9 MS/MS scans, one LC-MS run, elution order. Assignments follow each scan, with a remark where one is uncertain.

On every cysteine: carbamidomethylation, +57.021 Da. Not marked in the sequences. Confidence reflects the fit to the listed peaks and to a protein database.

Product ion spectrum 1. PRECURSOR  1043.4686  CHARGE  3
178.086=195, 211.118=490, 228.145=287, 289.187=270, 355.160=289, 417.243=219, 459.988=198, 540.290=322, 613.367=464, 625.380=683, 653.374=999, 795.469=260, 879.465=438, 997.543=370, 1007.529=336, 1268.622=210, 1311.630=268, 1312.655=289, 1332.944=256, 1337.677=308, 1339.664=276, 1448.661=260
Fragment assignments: 289.187 = y3, 417.243 = y4, 613.367 = y6, 228.145 = b2, 540.290 = b5, 653.374 = b6, 879.465 = b8, 1007.529 = b9, 1268.622 = b12, 1339.664 = b13, 795.469 = y8-H3PO4, 997.543 = y10-H3PO4, 211.118 = b2-NH3, 625.380 = a6, 355.160 = int PEQ
Possible identities: {"ARPSQLPEQSSSAQQNGS[Phospho]VSDIS[Phospho]PVQAAK via the M+1 peak": "about even, 55%", "ARPSQLPEQSSSAQQN[Deamidated]GS[Phospho]VS[Phospho]DISPVQAAK": "less likely, 15%", "ARPSQLPEQSSSAQQNGSVS[Phospho]DIS[Phospho]PVQAAK via the M+1 peak": "less likely, 5%"}

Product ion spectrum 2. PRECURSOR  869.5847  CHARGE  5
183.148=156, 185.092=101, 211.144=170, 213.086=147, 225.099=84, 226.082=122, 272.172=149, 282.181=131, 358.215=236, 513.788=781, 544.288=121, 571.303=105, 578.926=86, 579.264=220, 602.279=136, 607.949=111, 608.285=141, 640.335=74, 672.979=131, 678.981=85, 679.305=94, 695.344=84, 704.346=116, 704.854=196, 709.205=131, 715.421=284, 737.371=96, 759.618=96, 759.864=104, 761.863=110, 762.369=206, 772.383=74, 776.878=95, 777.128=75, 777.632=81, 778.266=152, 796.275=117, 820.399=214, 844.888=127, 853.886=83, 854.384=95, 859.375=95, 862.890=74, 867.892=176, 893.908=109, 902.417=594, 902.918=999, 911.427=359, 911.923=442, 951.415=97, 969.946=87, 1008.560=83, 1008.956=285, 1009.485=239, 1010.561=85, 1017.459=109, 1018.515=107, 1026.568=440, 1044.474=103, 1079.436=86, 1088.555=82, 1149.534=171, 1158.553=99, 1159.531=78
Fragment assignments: 272.172 = y2, 715.421 = y6, 358.215 = y6++, 1026.568 = y9, 513.788 = y9++, 571.303 = y10++, 704.346 = y12++, 761.863 = y13++, 862.890 = y15++, 911.427 = y16++, 607.949 = y16+++, 1017.459 = y18++, 1008.560 = y9-H2O, 695.344 = y12-H2O++, 853.886 = y15-H2O++, 902.417 = y16-H2O++, 902.918 = y16-NH3++, 1008.956 = y18-NH3++, 1044.474 = y19-NH3++, 1149.534 = y21-NH3++, 854.384 = b9-NH3, 183.148 = int PL-CO, 185.092 = int PS, 211.144 = int PL, 213.086 = int PD, 225.099 = int SH, 282.181 = int PLA, 737.371 = int PTSHWK, 608.285 = y16+++ 13C, 704.854 = y12++ 13C, 762.369 = y13++ 13C, 911.923 = y16++ 13C
Possible identities: {"APSDDGSLKS[Phospho]SS[Phospho]PTSHWKPLAPDPSDDEHDPVDSISRPR via the M+1 peak": "less likely, 10%", "APS[Phospho]DDGSLKSSS[Phospho]PTSHWKPLAPDPSDDEHDPVDSISRPR via the M+1 peak": "less likely, 10%", "APSDDGSLKSS[Phospho]S[Phospho]PTSHWKPLAPDPSDDEHDPVDSISRPR via the M+1 peak": "less likely, 10%", "APSDDGS[Phospho]LKSSS[Phospho]PTSHWKPLAPDPSDDEHDPVDSISRPR via the M+1 peak": "less likely, 10%"}

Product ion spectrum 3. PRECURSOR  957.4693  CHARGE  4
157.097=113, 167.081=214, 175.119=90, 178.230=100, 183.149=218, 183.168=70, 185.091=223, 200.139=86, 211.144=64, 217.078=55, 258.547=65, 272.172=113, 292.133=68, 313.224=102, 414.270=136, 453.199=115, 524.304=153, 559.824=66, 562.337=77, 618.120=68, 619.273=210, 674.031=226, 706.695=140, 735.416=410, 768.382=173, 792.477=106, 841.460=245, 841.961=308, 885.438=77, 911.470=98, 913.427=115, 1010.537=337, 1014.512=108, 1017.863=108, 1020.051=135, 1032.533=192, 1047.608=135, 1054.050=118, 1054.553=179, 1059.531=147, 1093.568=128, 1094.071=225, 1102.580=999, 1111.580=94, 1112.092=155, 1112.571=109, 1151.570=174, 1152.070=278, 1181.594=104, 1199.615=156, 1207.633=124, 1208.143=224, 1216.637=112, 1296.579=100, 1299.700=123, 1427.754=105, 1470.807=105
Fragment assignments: 175.119 = y1, 272.172 = y2, 1047.608 = y10, 524.304 = y10++, 559.824 = y11++, 735.416 = y14++, 841.460 = y16++, 1151.570 = y22++, 313.224 = b3, 414.270 = b4, 1010.537 = y20-H2O++, 1054.050 = y21-H3PO4++, 1102.580 = y22-H3PO4++, 1032.533 = b10-H2O, 1296.579 = b12-H2O, 157.097 = int PS-CO, 167.081 = int PS-H2O, 183.149 = int PL-CO, 185.091 = int PS, 200.139 = int AK, 211.144 = int PL, 453.199 = int PPEE, 841.961 = y16++ 13C, 1054.553 = y21-H3PO4++ 13C, 1152.070 = y22++ 13C
Possible identities: {"IAKTPSPPEEPS[Phospho]PLPS[Phospho]PTASPN[Deamidated]HTLAPASPAPVRPR via the M+1 peak": "highly likely, 90%"}
Modifications: phosphorylation on S12, phosphorylation on S16 and deamidation on N22
Formula: C163H263N45O57P2

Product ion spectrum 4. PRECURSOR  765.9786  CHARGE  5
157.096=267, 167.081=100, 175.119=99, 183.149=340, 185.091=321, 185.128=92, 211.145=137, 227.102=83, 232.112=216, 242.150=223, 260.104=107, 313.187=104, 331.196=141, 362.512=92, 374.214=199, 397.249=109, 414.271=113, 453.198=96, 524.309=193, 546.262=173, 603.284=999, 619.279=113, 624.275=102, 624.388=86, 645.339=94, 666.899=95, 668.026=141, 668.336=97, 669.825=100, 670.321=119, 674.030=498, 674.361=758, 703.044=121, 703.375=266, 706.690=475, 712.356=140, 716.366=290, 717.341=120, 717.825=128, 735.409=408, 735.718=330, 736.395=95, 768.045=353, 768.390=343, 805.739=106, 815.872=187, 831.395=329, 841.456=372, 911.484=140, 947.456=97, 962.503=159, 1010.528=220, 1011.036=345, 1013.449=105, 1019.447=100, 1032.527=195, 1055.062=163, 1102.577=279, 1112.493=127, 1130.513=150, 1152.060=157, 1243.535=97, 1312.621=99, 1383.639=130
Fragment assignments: 175.119 = y1, 624.388 = y5, 524.309 = y10++, 666.899 = y13++, 735.409 = y14++, 841.456 = y16++, 706.690 = y20+++, 768.045 = y22+++, 805.739 = y23+++, 185.128 = b2, 414.271 = b4, 1130.513 = b10, 911.484 = y18-H2O++, 1010.528 = y20-H3PO4++, 1102.577 = y22-H3PO4++, 397.249 = b4-NH3, 1032.527 = b10-H3PO4, 1112.493 = b10-H2O, 453.198 = int PPEE, 1011.036 = y20-H3PO4++ 13C
Possible identities: {"IAKTPS[Phospho]PPEEPSPLPSPT[Phospho]ASPN[Deamidated]HTLAPASPAPVRPR": "highly likely, 90%"}
Modifications: phosphorylation on S6, phosphorylation on T18 and deamidation on N22
Formula: C163H263N45O57P2

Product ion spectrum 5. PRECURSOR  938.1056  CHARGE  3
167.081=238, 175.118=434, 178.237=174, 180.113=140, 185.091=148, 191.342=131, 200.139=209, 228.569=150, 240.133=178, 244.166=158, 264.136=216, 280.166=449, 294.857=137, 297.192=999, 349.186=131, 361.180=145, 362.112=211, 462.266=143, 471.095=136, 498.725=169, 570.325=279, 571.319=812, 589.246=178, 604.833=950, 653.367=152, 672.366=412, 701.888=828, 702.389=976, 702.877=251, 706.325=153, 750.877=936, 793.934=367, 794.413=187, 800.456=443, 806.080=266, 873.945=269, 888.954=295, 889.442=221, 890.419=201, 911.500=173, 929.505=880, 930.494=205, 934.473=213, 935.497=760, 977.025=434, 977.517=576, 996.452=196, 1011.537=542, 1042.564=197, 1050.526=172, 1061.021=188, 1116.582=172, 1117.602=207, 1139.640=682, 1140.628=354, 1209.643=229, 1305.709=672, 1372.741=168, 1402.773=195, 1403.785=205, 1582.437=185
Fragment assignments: 175.118 = y1, 361.180 = y3, 571.319 = y5, 672.366 = y6, 800.456 = y7, 929.505 = y8, 1139.640 = y10, 570.325 = y10++, 750.877 = y13++, 911.500 = y8-H2O, 604.833 = y11-H3PO4++, 1305.709 = y12-H3PO4, 653.367 = y12-H3PO4++, 1402.773 = y13-H3PO4, 701.888 = y13-H3PO4++, 793.934 = y15-H3PO4++, 280.166 = b3-H2O, 167.081 = int SP-H2O, 185.091 = int SP, 200.139 = int AK, 297.192 = int PAK, 362.112 = int PPS[Phospho], 702.389 = y13-H3PO4++ 13C, 1403.785 = y13-H3PO4 13C
Possible identities: {"LSPAKS[Phospho]PSLS[Phospho]PSPPS[Phospho]PIEKTPLGER": "less likely, 25%", "LS[Phospho]PAKS[Phospho]PSLSPSPPS[Phospho]PIEKTPLGER": "less likely, 20%", "LS[Phospho]PAKSPSLS[Phospho]PSPPS[Phospho]PIEKTPLGER": "less likely, 15%", "LSPAKS[Phospho]PS[Phospho]LSPSPPS[Phospho]PIEKTPLGER": "less likely, 5%"}

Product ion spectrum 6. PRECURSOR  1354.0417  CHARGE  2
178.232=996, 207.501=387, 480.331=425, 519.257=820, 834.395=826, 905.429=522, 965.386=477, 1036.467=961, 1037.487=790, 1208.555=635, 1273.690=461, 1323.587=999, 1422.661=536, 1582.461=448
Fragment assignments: 519.257 = y4, 834.395 = y7, 905.429 = y8, 1036.467 = y9, 1208.555 = y11, 1323.587 = y12, 1422.661 = y13
Possible identities: {"TNS[Phospho]EQVDEDADVDTAMASLDEQSR via the M+1 peak": "about even, 45%", "T[Phospho]NSEQVDEDADVDTAMASLDEQSR via the M+1 peak": "about even, 40%"}
Source protein: Ubiquitin carboxyl-terminal hydrolase 20 (Usp20, Q8C6M1)

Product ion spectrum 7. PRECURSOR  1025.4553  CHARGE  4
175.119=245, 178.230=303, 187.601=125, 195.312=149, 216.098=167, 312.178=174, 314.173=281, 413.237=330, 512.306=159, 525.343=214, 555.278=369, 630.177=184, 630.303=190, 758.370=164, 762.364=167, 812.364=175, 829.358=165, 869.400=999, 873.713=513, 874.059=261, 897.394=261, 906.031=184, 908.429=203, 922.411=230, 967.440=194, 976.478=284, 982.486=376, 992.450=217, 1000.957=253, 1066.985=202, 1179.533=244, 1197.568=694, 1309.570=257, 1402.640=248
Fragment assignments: 175.119 = y1, 312.178 = y2, 555.278 = y4, 812.364 = y6, 869.400 = y7, 982.486 = y8, 1197.568 = y10, 829.358 = b14++, 906.031 = b23+++, 1309.570 = b23-H3PO4++
Possible identities: {"SAS[Phospho]QDRLEDVTTHHPWPCSTSQDALSQLGQEGWHR via the M+2 peak": "less likely, 30%", "S[Phospho]ASQDRLEDVTTHHPWPCSTSQDALSQLGQEGWHR via the M+2 peak": "less likely, 30%", "SASQDRLEDVT[Phospho]THHPWPCSTSQDALSQLGQEGWHR via the M+2 peak": "less likely, 5%", "SASQDRLEDVTT[Phospho]HHPWPCSTSQDALSQLGQEGWHR via the M+2 peak": "less likely, 5%"}

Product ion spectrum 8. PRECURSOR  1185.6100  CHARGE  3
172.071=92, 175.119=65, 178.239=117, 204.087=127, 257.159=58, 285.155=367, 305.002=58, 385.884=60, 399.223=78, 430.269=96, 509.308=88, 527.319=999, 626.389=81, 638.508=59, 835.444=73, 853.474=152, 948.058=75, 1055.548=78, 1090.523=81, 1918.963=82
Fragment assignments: 430.269 = y4, 527.319 = y5, 626.389 = y6, 172.071 = b2, 285.155 = b3, 509.308 = y5-H2O, 257.159 = a3
Possible identities: {"NGIYPLTAFGLPRPQQPQQEEVTS[Phospho]PVVPPSVK via the M+1 peak": "about even, 50%", "NGIYPLTAFGLPRPQQPQQEEVT[Phospho]SPVVPPSVK via the M+1 peak": "less likely, 5%"}

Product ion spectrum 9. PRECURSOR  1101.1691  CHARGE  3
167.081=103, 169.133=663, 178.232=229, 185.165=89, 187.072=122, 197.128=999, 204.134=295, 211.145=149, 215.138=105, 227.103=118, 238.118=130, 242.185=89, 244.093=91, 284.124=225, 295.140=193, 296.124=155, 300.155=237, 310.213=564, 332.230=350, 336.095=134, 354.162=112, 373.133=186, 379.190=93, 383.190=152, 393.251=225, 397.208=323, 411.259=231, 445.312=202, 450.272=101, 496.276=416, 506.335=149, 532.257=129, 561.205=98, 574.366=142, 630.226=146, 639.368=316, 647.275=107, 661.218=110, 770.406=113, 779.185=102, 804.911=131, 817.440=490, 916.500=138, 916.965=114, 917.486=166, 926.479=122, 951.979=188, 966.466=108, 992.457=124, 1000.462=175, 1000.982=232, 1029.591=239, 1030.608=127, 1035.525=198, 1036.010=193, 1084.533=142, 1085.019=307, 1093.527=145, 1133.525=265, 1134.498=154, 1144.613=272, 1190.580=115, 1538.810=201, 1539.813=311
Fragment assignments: 204.134 = y2, 332.230 = y3, 445.312 = y4, 817.440 = y7, 916.500 = y8, 1029.591 = y9, 1144.613 = y10, 187.072 = b2, 300.155 = b3, 397.208 = b4, 496.276 = b5, 1538.810 = y14-H2O, 770.406 = y14-NH3++, 1093.527 = y20-H3PO4++, 284.124 = int DPA, 310.213 = int LPV, 336.095 = int PAS[Phospho], 373.133 = int NEE, 561.205 = int PAS[Phospho]PQ, 1539.813 = y14-H2O 13C
Possible identities: {"ADLPVIT[Phospho]IDPAS[Phospho]PQS[Phospho]PESVDLVNEELKGK": "less likely, 25%", "ADLPVIT[Phospho]IDPASPQS[Phospho]PES[Phospho]VDLVNEELKGK": "less likely, 25%", "ADLPVIT[Phospho]IDPAS[Phospho]PQSPES[Phospho]VDLVNEELKGK": "less likely, 25%", "ADLPVITIDPAS[Phospho]PQS[Phospho]PES[Phospho]VDLVNEELKGK": "less likely, 5%"}
Source protein: Sodium/hydrogen exchanger 1 (Slc9a1, Q61165)

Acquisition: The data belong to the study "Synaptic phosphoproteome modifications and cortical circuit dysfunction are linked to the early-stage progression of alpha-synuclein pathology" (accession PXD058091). The sample originates from Mus musculus. Proteolytic enzyme: trypsin. Instrument used: Orbitrap Fusion Lumos. Fragmentation used: HCD.